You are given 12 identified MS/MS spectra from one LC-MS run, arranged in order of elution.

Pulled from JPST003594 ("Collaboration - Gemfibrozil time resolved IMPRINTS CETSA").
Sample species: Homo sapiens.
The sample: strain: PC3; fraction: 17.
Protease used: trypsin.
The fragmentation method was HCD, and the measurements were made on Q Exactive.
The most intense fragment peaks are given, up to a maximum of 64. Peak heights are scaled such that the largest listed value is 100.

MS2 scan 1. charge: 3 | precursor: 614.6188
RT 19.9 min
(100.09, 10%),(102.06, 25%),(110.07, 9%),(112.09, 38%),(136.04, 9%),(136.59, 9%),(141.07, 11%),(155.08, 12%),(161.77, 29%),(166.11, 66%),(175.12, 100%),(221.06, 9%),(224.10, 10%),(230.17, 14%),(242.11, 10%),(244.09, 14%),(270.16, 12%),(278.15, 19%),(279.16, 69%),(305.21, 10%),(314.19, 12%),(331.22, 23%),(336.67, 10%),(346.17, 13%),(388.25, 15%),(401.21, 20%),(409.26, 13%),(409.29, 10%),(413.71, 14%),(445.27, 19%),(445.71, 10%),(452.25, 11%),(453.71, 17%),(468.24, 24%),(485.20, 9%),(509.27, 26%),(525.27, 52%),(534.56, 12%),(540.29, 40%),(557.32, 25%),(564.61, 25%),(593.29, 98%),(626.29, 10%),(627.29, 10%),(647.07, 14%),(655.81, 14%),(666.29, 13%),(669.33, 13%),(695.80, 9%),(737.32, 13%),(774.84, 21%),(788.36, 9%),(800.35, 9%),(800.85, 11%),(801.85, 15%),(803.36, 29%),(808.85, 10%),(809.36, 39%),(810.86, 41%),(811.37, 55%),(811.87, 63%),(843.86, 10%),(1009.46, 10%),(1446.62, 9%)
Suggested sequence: [TMTpro]-M[Dioxidation]GPSGGEGM[Oxidation]EPERR [90%]
Formula: C66[13C]7H121N21[15N]2O28S2
Identified fragments: 175.12 is y1 | 331.22 is y2 | 166.11 is y2 2+ | 557.32 is y4 | 279.16 is y4 2+ | 445.71 is y7 2+ | 468.24 is b1 | 525.27 is b2 | 1009.46 is b8 | 314.19 is y2-NH3 | 540.29 is y4-NH3 | 270.16 is y4-H2O 2+ | 669.33 is y5-NH3 | 413.71 is y7-CH4SO 2+ | 593.29 is prec-CH4SO 3+ | 224.10 is internal GPS-H2O | 242.11 is internal GPS | 244.09 is internal GGE | 485.20 is internal PSGGEG | 102.06 is imm E | 112.09 is imm R-NH3 | 305.21 is whole tag

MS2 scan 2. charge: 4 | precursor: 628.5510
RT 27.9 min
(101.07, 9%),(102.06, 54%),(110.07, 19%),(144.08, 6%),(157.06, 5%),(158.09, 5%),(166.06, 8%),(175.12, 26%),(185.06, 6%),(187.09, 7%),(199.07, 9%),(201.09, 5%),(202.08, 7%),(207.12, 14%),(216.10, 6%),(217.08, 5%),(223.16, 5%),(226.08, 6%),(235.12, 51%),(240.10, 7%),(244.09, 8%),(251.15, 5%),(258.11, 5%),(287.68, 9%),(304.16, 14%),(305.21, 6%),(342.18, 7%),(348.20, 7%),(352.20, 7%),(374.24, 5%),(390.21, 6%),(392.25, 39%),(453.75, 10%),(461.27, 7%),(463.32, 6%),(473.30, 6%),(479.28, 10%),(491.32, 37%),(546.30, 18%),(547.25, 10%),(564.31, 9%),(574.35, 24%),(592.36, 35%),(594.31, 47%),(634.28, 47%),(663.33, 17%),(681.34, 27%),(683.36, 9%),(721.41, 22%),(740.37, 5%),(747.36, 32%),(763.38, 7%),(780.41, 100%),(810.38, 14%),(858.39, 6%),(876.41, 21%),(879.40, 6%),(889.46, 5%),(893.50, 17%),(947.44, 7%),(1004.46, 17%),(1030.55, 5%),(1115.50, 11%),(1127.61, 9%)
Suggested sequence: [TMTpro]-SSDSESNENEPHLPHGVSQR with an M+1 precursor [98%]
Formula: C96[13C]7H161N31[15N]2O40
Identified fragments: 175.12 is y1 | 390.21 is y3 | 546.30 is y5 | 683.36 is y6 | 342.18 is y6 2+ | 780.41 is y7 | 893.50 is y8 | 1030.55 is y9 | 1127.61 is y10 | 564.31 is y10 2+ | 392.25 is b1 | 479.28 is b2 | 594.31 is b3 | 681.34 is b4 | 810.38 is b5 | 158.09 is y1-NH3 | 763.38 is y7-NH3 | 461.27 is b2-H2O | 663.33 is b4-H2O | 879.40 is b6-H2O | 199.07 is internal SE-H2O | 202.08 is internal SN | 207.12 is internal PH-CO | 216.10 is internal SQ | 217.08 is internal SE | 223.16 is internal HL-CO | 226.08 is internal NE-H2O | 235.12 is internal PH | 244.09 is internal NE | 251.15 is internal HL | 348.20 is internal PHL | 101.07 is imm Q | 102.06 is imm E | 110.07 is imm H | 305.21 is whole tag

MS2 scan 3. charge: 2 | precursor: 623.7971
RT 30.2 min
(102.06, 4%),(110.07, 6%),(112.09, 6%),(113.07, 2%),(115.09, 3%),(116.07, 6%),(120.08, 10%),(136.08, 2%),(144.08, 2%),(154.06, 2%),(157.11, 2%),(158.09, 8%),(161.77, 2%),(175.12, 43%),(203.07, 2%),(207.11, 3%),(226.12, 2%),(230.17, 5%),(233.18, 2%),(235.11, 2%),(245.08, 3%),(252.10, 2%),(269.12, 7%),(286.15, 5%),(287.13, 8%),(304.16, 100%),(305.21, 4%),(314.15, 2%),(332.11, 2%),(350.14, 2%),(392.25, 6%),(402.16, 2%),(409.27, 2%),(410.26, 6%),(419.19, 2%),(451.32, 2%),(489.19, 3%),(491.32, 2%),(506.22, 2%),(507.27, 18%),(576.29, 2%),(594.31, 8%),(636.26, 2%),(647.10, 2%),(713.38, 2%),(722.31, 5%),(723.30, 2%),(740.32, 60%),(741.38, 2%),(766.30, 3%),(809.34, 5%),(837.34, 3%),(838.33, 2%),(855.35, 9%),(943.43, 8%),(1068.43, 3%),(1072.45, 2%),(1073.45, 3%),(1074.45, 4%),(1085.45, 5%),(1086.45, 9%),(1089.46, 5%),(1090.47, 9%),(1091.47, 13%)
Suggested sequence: [TMTpro]-SN[Deamidated]SFSDER [99%]
Formula: C45[13C]7H80N12[15N]2O21
Identified fragments: 175.12 is y1 | 304.16 is y2 | 419.19 is y3 | 506.22 is y4 | 740.32 is y6 | 855.35 is y7 | 392.25 is b1 | 507.27 is b2 | 594.31 is b3 | 741.38 is b4 | 943.43 is b6 | 157.11 is y1-H2O | 158.09 is y1-NH3 | 286.15 is y2-H2O | 287.13 is y2-NH3 | 402.16 is y3-NH3 | 489.19 is y4-NH3 | 636.26 is y5-NH3 | 722.31 is y6-H2O | 723.30 is y6-NH3 | 837.34 is y7-H2O | 838.33 is y7-NH3 | 576.29 is b3-H2O | 713.38 is a4 | 203.07 is internal N[Deamidated]S | 207.11 is internal SF-CO | 235.11 is internal SF | 245.08 is internal DE | 332.11 is internal SDE | 350.14 is internal N[Deamidated]SF | 102.06 is imm E | 112.09 is imm R-NH3 | 120.08 is imm F | 305.21 is whole tag

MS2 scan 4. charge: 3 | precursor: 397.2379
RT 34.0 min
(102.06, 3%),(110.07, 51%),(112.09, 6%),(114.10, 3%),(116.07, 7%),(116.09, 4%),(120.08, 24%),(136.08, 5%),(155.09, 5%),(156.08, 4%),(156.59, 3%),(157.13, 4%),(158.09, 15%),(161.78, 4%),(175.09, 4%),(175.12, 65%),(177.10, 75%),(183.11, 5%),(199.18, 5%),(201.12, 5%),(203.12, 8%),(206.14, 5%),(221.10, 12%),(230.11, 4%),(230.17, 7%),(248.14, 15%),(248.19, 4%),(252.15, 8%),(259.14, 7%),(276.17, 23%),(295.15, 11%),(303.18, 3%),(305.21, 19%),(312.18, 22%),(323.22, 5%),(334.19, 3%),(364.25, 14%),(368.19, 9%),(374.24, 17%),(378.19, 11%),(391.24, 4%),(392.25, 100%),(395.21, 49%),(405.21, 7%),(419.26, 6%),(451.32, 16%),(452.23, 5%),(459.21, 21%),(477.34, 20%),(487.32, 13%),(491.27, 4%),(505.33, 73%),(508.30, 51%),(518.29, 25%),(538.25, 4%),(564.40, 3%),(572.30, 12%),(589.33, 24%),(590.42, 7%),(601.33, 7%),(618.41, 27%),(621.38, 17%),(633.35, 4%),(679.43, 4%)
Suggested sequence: [TMTpro]-SLLIM[Oxidation]HR [98%]
Formula: C46[13C]7H93N13[15N]2O13S
Identified fragments: 175.12 is y1 | 312.18 is y2 | 156.59 is y2 2+ | 459.21 is y3 | 230.11 is y3 2+ | 572.30 is y4 | 392.25 is b1 | 505.33 is b2 | 618.41 is b3 | 508.30 is b6 2+ | 158.09 is y1-NH3 | 295.15 is y2-NH3 | 395.21 is y3-CH4SO | 621.38 is y5-CH4SO | 487.32 is b2-H2O | 364.25 is a1 | 477.34 is a2 | 590.42 is a3 | 110.07 is imm H | 112.09 is imm R-NH3 | 305.21 is whole tag

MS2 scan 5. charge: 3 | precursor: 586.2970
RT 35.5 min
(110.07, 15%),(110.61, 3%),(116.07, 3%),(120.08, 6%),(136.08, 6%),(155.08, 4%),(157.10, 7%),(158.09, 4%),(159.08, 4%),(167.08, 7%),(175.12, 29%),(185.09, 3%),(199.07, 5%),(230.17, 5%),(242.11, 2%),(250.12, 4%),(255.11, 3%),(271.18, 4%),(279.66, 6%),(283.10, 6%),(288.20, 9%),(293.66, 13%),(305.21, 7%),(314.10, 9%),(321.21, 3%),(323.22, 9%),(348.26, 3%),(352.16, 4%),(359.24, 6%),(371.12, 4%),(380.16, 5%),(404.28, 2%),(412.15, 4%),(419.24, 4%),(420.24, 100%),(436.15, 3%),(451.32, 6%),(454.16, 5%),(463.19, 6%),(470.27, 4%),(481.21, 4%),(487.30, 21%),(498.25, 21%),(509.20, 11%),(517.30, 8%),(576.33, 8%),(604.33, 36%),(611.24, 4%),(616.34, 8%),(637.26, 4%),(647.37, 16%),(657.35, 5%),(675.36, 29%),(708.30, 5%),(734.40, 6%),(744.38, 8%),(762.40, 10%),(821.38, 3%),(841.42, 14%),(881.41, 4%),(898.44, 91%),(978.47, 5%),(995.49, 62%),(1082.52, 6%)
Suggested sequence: [TMTpro]-DPSASPGD[Dehydrated]AGEQAIR [85%]; anything else [15%]
Formula: C67[13C]7H118N20[15N]2O27
Identified fragments: 175.12 is y1 | 288.20 is y2 | 359.24 is y3 | 487.30 is y4 | 616.34 is y5 | 841.42 is y8 | 898.44 is y9 | 995.49 is y10 | 498.25 is y10 2+ | 1082.52 is y11 | 420.24 is b1 | 517.30 is b2 | 604.33 is b3 | 675.36 is b4 | 762.40 is b5 | 158.09 is y1-NH3 | 271.18 is y2-NH3 | 470.27 is y4-NH3 | 881.41 is y9-NH3 | 978.47 is y10-NH3 | 657.35 is b4-H2O | 744.38 is b5-H2O | 576.33 is a3 | 647.37 is a4 | 734.40 is a5 | 155.08 is internal PG | 157.10 is internal PS-CO | 159.08 is internal SA | 167.08 is internal PS-H2O | 185.09 is internal PS | 242.11 is internal SPG | 283.10 is internal GD[Dehydrated]AG | 380.16 is internal PGD[Dehydrated]AG | 509.20 is internal PGD[Dehydrated]AGE | 305.21 is whole tag

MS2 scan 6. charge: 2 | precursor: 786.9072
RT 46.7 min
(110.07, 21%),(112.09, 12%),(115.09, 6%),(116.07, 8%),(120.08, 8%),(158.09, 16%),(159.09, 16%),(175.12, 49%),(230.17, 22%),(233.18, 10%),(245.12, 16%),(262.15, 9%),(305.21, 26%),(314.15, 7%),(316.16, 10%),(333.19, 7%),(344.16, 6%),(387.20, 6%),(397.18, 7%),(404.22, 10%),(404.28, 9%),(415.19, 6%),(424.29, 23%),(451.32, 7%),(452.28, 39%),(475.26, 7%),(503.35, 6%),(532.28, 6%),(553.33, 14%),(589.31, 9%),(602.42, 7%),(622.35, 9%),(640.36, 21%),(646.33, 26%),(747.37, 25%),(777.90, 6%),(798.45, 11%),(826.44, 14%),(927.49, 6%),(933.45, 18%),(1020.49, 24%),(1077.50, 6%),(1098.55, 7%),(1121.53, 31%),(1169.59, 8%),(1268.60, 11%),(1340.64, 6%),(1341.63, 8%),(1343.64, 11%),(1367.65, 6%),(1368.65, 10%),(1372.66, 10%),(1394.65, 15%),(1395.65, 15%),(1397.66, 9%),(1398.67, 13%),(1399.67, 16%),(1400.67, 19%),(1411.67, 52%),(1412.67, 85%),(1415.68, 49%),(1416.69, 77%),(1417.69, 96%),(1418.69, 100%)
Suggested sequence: [TMTpro]-FTSWTGGGAAASR [99%]
Formula: C63[13C]7H106N18[15N]2O21
Identified fragments: 175.12 is y1 | 262.15 is y2 | 333.19 is y3 | 404.22 is y4 | 475.26 is y5 | 532.28 is y6 | 589.31 is y7 | 646.33 is y8 | 747.37 is y9 | 933.45 is y10 | 1020.49 is y11 | 1121.53 is y12 | 452.28 is b1 | 553.33 is b2 | 640.36 is b3 | 826.44 is b4 | 927.49 is b5 | 1098.55 is b8 | 1169.59 is b9 | 158.09 is y1-NH3 | 245.12 is y2-NH3 | 316.16 is y3-NH3 | 387.20 is y4-NH3 | 622.35 is b3-H2O | 424.29 is a1 | 798.45 is a4 | 777.90 is prec-H2O 2+ | 112.09 is imm R-NH3 | 120.08 is imm F | 159.09 is imm W | 305.21 is whole tag

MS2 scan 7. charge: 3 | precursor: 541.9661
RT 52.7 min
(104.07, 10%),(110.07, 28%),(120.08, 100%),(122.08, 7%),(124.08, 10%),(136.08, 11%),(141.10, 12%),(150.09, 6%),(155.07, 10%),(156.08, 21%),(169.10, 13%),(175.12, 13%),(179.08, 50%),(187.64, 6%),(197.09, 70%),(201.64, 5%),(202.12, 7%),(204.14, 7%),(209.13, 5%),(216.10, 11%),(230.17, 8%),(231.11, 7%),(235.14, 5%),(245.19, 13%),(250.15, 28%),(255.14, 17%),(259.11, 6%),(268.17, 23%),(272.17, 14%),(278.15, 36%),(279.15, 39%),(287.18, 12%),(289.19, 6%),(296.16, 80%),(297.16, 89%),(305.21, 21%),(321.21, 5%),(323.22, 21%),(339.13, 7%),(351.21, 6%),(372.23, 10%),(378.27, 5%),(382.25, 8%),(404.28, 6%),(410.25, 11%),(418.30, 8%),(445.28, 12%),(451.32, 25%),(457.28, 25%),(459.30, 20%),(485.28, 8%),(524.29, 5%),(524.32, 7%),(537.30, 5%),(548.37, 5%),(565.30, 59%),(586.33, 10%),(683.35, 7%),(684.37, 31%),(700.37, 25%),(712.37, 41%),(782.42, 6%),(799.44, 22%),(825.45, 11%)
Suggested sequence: [TMTpro]-PM[Dioxidation]FIVNTNVPR [90%]
Formula: C66[13C]7H119N17[15N]2O20S
Identified fragments: 175.12 is y1 | 272.17 is y2 | 485.28 is y4 | 586.33 is y5 | 700.37 is y6 | 799.44 is y7 | 565.30 is b2 | 712.37 is b3 | 825.45 is b4 | 255.14 is y2-NH3 | 683.35 is y6-NH3 | 782.42 is y7-NH3 | 537.30 is a2 | 684.37 is a3 | 120.08 is imm F | 305.21 is whole tag

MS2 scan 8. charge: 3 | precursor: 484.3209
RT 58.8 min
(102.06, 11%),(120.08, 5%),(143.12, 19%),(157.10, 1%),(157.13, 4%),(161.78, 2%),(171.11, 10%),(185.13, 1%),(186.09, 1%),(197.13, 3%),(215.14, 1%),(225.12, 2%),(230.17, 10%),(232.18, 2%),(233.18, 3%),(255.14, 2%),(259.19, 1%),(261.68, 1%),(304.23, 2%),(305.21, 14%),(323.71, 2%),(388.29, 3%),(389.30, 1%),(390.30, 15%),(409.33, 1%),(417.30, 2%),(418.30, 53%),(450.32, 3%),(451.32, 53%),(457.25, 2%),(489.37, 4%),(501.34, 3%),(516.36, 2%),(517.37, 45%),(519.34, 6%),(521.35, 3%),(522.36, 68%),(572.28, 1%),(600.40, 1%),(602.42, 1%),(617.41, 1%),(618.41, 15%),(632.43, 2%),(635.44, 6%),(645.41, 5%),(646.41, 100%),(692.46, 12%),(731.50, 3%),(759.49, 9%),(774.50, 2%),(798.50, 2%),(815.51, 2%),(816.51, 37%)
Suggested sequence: [TMTpro]-LVEIGLAK[TMTpro] [99%]
Formula: C55[13C]14H121N11[15N]4O17
Identified fragments: 451.32 is y1 | 522.36 is y2 | 261.68 is y2 2+ | 635.44 is y3 | 692.46 is y4 | 418.30 is b1 | 517.37 is b2 | 646.41 is b3 | 759.49 is b4 | 816.51 is b5 | 798.50 is b5-H2O | 390.30 is a1 | 489.37 is a2 | 618.41 is a3 | 731.50 is a4 | 143.12 is internal IG-CO | 157.13 is internal LA-CO | 171.11 is internal IG | 185.13 is internal LA | 102.06 is imm E | 305.21 is whole tag

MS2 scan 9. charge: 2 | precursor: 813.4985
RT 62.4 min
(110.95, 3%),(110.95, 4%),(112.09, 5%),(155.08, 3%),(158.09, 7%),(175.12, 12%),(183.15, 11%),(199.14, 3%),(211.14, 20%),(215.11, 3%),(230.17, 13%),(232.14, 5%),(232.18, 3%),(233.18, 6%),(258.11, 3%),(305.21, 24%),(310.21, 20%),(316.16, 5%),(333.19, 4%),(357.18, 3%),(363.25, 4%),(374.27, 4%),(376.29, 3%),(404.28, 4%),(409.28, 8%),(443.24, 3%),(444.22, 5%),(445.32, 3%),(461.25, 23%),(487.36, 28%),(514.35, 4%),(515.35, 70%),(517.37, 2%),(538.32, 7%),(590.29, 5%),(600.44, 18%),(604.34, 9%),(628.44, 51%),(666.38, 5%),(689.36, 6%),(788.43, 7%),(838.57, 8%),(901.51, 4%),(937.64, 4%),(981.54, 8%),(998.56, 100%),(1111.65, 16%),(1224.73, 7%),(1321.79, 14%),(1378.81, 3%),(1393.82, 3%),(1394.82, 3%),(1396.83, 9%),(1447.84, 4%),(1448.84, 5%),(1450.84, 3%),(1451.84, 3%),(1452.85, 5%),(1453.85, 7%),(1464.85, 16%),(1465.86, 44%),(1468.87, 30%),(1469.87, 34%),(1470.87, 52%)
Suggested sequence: [TMTpro]-PLIPIVVEQTGR [99%]
Formula: C68[13C]7H129N17[15N]2O20
Identified fragments: 175.12 is y1 | 232.14 is y2 | 333.19 is y3 | 461.25 is y4 | 590.29 is y5 | 689.36 is y6 | 788.43 is y7 | 901.51 is y8 | 998.56 is y9 | 1111.65 is y10 | 1224.73 is y11 | 515.35 is b2 | 628.44 is b3 | 838.57 is b5 | 937.64 is b6 | 158.09 is y1-NH3 | 215.11 is y2-NH3 | 316.16 is y3-NH3 | 443.24 is y4-H2O | 444.22 is y4-NH3 | 981.54 is y9-NH3 | 374.27 is a1 | 487.36 is a2 | 600.44 is a3 | 183.15 is internal IP-CO | 199.14 is internal VV | 211.14 is internal IP | 258.11 is internal EQ | 310.21 is internal PIV | 357.18 is internal VEQ | 409.28 is internal PIVV | 538.32 is internal PIVVE | 666.38 is internal PIVVEQ | 112.09 is imm R-NH3 | 305.21 is whole tag

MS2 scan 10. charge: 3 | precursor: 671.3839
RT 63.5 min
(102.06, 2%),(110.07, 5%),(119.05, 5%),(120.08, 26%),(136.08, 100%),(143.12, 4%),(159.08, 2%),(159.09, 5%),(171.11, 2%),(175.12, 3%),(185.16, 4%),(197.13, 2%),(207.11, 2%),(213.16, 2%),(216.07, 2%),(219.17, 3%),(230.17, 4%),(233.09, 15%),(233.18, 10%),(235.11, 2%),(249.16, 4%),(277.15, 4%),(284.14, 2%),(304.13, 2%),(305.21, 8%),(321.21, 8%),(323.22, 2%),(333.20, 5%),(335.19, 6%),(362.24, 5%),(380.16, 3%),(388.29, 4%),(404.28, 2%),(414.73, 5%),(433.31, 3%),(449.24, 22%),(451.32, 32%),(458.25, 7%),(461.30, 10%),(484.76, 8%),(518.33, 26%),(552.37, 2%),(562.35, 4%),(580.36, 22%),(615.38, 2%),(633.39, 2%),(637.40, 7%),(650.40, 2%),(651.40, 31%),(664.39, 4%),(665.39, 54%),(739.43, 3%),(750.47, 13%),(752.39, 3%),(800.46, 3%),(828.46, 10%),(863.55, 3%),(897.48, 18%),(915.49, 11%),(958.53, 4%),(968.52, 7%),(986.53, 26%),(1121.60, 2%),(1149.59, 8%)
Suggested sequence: [TMTpro]-GVGFYSAYLVAEK[TMTpro] [99%]
Formula: C83[13C]14H148N16[15N]4O25
Identified fragments: 451.32 is y1 | 580.36 is y2 | 651.40 is y3 | 750.47 is y4 | 863.55 is y5 | 362.24 is b1 | 461.30 is b2 | 518.33 is b3 | 665.39 is b4 | 828.46 is b5 | 915.49 is b6 | 986.53 is b7 | 1149.59 is b8 | 562.35 is y2-H2O | 633.39 is y3-H2O | 897.48 is b6-H2O | 968.52 is b7-H2O | 433.31 is a2 | 637.40 is a4 | 800.46 is a5 | 958.53 is a7 | 1121.60 is a8 | 143.12 is internal VA-CO | 159.08 is internal SA | 171.11 is internal VA | 185.16 is internal LV-CO | 207.11 is internal AY-CO | 213.16 is internal LV | 235.11 is internal AY | 249.16 is internal YL-CO | 277.15 is internal YL | 102.06 is imm E | 120.08 is imm F | 136.08 is imm Y | 305.21 is whole tag

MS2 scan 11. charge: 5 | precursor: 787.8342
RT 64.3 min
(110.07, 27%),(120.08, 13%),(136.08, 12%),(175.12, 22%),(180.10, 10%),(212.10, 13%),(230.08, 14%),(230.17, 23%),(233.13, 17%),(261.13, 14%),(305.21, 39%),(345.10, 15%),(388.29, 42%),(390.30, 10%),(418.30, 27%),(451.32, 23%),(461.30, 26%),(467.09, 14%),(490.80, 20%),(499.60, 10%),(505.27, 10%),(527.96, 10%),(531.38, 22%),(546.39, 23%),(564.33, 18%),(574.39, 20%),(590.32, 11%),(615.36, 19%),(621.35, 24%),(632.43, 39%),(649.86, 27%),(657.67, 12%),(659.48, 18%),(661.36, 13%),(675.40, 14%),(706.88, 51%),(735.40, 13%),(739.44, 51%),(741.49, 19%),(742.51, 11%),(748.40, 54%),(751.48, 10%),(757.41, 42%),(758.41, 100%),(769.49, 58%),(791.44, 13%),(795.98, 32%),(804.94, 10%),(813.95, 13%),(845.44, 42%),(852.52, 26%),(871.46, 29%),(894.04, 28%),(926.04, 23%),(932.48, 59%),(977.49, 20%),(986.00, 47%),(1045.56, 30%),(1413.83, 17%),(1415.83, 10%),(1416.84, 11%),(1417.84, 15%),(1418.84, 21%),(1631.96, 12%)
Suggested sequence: [TMTpro]-IITHPNFNGNTLDNDIM[Oxidation]LIK[TMTpro]LSSPATLNSR with an M+1 precursor [99%]
Formula: C160[13C]14H287N43[15N]4O53S
Identified fragments: 175.12 is y1 | 590.32 is y5 | 661.36 is y6 | 758.41 is y7 | 845.44 is y8 | 932.48 is y9 | 1045.56 is y10 | 739.44 is y11 2+ | 795.98 is y12 2+ | 852.52 is y13 2+ | 926.04 is y14 2+ | 418.30 is b1 | 531.38 is b2 | 632.43 is b3 | 769.49 is b4 | 490.80 is b6 2+ | 564.33 is b7 2+ | 621.35 is b8 2+ | 649.86 is b9 2+ | 706.88 is b10 2+ | 757.41 is b11 2+ | 813.95 is b12 2+ | 871.46 is b13 2+ | 986.00 is b15 2+ | 894.04 is y14-CH4SO 2+ | 751.48 is b4-H2O | 748.40 is b11-H2O 2+ | 804.94 is b12-H2O 2+ | 977.49 is b15-NH3 2+ | 390.30 is a1 | 741.49 is a4 | 212.10 is internal PN | 230.08 is internal DN | 233.13 is internal IM[Oxidation]-CO | 261.13 is internal IM[Oxidation] | 345.10 is internal DND | 546.39 is internal IK[TMTpro] | 659.48 is internal LIK[TMTpro] | 110.07 is imm H | 120.08 is imm F | 305.21 is whole tag

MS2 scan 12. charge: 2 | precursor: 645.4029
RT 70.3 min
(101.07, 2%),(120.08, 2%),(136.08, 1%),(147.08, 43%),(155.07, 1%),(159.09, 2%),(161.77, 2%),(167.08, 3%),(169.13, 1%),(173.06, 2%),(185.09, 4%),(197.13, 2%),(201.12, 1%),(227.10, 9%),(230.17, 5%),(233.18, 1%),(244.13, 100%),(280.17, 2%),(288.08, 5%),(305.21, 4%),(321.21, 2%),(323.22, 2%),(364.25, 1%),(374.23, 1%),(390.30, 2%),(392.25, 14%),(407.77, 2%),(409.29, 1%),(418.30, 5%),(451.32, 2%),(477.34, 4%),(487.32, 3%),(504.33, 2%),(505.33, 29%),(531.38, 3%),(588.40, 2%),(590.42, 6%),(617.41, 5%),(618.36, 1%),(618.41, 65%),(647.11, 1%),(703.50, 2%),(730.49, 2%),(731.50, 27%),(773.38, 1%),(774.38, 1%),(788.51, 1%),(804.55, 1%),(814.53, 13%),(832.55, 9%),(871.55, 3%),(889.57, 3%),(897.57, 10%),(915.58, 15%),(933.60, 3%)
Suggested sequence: [TMTpro]-SLLLTTIPQ [99%]
Formula: C53[13C]7H105N11[15N]2O17
Identified fragments: 147.08 is y1 | 244.13 is y2 | 392.25 is b1 | 505.33 is b2 | 618.41 is b3 | 731.50 is b4 | 832.55 is b5 | 933.60 is b6 | 227.10 is y2-NH3 | 487.32 is b2-H2O | 814.53 is b5-H2O | 915.58 is b6-H2O | 364.25 is a1 | 477.34 is a2 | 590.42 is a3 | 703.50 is a4 | 804.55 is a5 | 101.07 is imm Q | 305.21 is whole tag